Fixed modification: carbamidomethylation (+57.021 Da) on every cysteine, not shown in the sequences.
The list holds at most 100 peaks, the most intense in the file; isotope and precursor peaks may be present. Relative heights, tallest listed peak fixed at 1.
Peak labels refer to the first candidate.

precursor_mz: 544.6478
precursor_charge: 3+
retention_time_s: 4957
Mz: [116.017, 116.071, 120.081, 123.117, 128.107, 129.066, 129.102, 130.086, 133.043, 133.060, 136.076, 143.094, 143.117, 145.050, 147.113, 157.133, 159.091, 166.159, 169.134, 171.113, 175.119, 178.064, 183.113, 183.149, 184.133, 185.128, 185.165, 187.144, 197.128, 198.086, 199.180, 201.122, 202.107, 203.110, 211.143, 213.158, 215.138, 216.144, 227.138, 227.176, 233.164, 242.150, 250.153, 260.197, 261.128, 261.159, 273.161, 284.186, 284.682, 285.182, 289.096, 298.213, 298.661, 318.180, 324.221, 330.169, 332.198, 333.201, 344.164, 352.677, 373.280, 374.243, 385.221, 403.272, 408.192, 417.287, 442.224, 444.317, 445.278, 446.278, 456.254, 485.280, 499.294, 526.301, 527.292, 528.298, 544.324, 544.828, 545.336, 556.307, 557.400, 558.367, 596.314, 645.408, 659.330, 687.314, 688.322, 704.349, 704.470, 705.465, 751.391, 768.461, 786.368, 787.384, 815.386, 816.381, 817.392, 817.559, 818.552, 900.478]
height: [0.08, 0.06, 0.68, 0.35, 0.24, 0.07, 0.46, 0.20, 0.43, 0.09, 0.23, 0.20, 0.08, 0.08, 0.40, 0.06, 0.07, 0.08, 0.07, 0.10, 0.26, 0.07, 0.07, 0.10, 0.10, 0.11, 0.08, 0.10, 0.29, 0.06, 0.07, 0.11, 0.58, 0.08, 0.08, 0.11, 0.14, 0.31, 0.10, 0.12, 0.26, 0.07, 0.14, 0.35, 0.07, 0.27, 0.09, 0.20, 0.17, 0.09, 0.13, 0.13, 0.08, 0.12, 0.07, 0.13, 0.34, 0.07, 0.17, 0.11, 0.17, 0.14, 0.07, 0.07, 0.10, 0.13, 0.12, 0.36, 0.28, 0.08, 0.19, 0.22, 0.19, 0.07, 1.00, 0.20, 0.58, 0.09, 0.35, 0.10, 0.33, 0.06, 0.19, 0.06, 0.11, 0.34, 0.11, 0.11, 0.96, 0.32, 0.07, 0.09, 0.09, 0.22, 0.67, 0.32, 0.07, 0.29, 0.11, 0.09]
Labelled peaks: 147.113 = y(1), 260.197 = y(2), 373.280 = y(3), 187.144 = y(3)²⁺, 444.317 = y(4), 557.400 = y(5), 704.470 = y(6), 817.559 = y(7), 385.221 = b(3), 456.254 = b(4), 527.292 = b(5), 687.314 = b(6), 344.164 = b(6)²⁺, 815.386 = b(7), 408.192 = b(7)²⁺, 129.102 = y(1)-H2O, 130.086 = y(1)-NH3, 499.294 = a(5), 659.330 = a(6), 787.384 = a(7), 298.213 = int LAI, 332.198 = int FLA, 374.243 = int IFL, 445.278 = int IFLA, 120.081 = immonium F, 133.043 = immonium C(cam), 333.201 = int FLA+i, 446.278 = int IFLA+i, 528.298 = b(5)+i, 688.322 = b(6)+i
Peptide matches:
1. LRDAACQIFLAILK (near certain)
Modified residues: only the fixed ones | Formula: C74H126N20O19S | Monoisotopic mass: 1630.9229 Da | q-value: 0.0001 | Organism: Mus musculus | Measured neutral mass: 1630.922 Da

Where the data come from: The analysed material came from Mus musculus. The sample: strain: C57BL/6; material: jejunum enterocytes. For digestion, trypsin was used. Peptides were fragmented with HCD.